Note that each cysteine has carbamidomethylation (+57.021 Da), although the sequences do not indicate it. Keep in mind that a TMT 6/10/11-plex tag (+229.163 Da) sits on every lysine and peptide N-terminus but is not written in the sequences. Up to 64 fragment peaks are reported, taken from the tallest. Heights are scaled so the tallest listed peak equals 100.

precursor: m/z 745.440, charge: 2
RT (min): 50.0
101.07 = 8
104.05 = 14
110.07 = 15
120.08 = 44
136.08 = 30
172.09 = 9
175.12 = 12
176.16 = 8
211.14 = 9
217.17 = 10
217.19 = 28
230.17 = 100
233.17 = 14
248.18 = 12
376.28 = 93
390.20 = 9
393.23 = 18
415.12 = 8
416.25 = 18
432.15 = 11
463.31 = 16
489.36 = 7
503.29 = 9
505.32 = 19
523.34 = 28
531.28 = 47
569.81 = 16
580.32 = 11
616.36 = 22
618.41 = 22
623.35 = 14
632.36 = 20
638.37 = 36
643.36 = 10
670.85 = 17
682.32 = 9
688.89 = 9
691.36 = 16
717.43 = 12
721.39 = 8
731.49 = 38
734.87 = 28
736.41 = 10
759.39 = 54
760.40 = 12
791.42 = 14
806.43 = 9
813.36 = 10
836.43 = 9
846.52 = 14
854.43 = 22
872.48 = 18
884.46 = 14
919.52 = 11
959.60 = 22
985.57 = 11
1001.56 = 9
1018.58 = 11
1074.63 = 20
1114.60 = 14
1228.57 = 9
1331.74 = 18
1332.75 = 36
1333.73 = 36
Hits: {"WDLDILEK": "99%"}
Mods: only the fixed ones | Formula: C64[13C]8H114N12[15N]2O19 | Matched intensity: 41% | Bond coverage: 7 of 7 | Source protein: Integrator complex subunit 8 (Ints8, A0A0G2K0V1) | Taxon: Rattus norvegicus | Order not shown by the fragments: none
Peak annotations:
- 376.28: y1
- 505.32: y2
- 618.41: y3
- 731.49: y4
- 846.52: y5
- 959.60: y6
- 1074.63: y7
- 416.25: b1
- 531.28: b2
- 759.39: b4
- 872.48: b5
- 985.57: b6
- 1114.60: b7
- 503.29: a2
- 616.36: a3
- 230.17: cleaved tag

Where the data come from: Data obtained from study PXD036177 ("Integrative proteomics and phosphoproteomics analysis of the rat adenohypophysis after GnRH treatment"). Taxon: Rattus norvegicus. Experimental condition: material: adenohypophysis; multiplexed conditions: negative control and GnRH (gonadorelin) treated. The proteins were cleaved with trypsin. Fragmentation by HCD; spectra measured on Q Exactive HF.